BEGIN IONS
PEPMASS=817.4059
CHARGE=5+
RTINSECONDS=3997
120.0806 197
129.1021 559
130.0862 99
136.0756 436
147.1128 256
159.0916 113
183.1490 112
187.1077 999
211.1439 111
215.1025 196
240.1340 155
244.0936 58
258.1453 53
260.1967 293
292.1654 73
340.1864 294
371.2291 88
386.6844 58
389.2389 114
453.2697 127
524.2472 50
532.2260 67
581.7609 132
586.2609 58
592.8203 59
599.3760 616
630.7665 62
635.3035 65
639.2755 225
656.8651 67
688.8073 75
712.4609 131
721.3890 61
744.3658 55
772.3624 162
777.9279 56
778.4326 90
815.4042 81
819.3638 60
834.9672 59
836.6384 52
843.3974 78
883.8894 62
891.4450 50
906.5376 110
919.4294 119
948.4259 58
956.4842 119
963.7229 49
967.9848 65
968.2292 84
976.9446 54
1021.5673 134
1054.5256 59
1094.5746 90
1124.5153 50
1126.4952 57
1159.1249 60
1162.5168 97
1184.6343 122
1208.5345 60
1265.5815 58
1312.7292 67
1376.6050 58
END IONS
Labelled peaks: 147.1128 y_1 +K, 260.1967 y_2 +I, 389.2389 y_3 +E, 599.3760 y_5 +PI, 712.4609 y_6 +L, 906.5376 y_8 +GH, 1021.5673 y_9 +D, 1184.6343 y_10 +Y, 592.8203 y_10++, 1312.7292 y_11 +K, 656.8651 y_11++, 721.3890 y_12++ +E, 777.9279 y_13++ +L, 1094.5746 y_18++, 215.1025 b_2 +DV, 635.3035 b_5 +YKE, 772.3624 b_6 +H, 386.6844 b_6++, 919.4294 b_7 +F, 524.2472 b_8++ +Q, 1162.5168 b_9 +D, 581.7609 b_9++, 639.2755 b_10++ +D, 1376.6050 b_11 +V, 688.8073 b_11++, 819.3638 b_13++ +FN, 883.8894 b_14++ +E, 1126.4952 b_18++, 129.1021 y_1-H2O, 130.0862 y_1-NH3, 371.2291 y_3-H2O, 630.7665 b_10-NH3++, 187.1077 a_2, 744.3658 a_6, 183.1490 int LP-CO, 211.1439 int LP, 240.1340 int KE-H2O, 244.0936 int QD, 258.1453 int KE, 292.1654 int YK, 340.1864 int PIE, 453.2697 int LPIE, 120.0806 immonium F, 136.0756 immonium Y, 159.0916 immonium W, 778.4326 y_13++ M+1
Best hit: DVYKEHFQDDVFNEKGWNYILEKYDGHLPIEIK via the M+1 peak
Match confidence: 90%
Other possibilities: none found
PTMs: none
Molecular formula: C190H273N45O56
Monoisotopic mass: 4080.9898 Da
Bonds covered: 23 of 32
Protein: Nicotinamide phosphoribosyltransferase (NAMPT, P43490)
Species: Homo sapiens
Precursor neutral mass: 4081.993 Da (M+1 peak)
Residues whose order the peaks leave open: D1-V2, Y3-E5, F12-N13, G16-N18, Y19-I20, G26-H27, P29-I30

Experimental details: The sample was prepared from Homo sapiens. The sample: clinical group: histologically normal; time: fetal; material: ovary; extract: basic reversed-phase peptide fractionation; method: basic reversed-phase fractionation, LTQ Orbitrap Elite; fraction: 15. Digestion enzyme: trypsin. Fragmentation was carried out by HCD.